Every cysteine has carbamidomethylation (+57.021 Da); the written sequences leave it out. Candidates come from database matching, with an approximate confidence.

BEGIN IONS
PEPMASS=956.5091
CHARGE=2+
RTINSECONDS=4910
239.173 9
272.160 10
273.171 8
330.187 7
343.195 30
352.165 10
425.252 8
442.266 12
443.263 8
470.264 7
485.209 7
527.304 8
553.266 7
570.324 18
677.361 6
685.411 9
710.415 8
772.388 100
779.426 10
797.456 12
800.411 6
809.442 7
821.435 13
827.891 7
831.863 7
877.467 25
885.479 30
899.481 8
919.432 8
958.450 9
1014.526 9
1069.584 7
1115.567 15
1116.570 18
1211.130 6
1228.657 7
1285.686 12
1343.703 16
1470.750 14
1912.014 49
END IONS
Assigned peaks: 772.388 y7, 1912.014 parent, 343.195 b4, 885.479 y8, 877.467 y17²⁺, 1116.570 y10 13C, 570.324 b6, 1115.567 y10, 1470.750 y14, 442.266 b5, 797.456 b9, 1285.686 y12, 272.160 b3, 779.426 b9-H2O, 1014.526 y9, 1228.657 y11
Ranking:
* SAIAVQGGLTELPWDGGLK - 99%
PTMs: none
Molecular formula: C86H138N22O27
Cleavages seen: 11 of 18
Protein: Glycerol-3-phosphate acyltransferase 3 (GPAT3, E1BGF8)
Location: 389-407
Neutral mass: 1911.004 Da
Residues whose order the peaks leave open: S1-A2, P13-K19

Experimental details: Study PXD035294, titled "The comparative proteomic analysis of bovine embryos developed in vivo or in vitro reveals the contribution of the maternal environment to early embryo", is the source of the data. Taxonomy: Bos taurus. Protein digestion was performed with trypsin. These spectra were measured on timsTOF.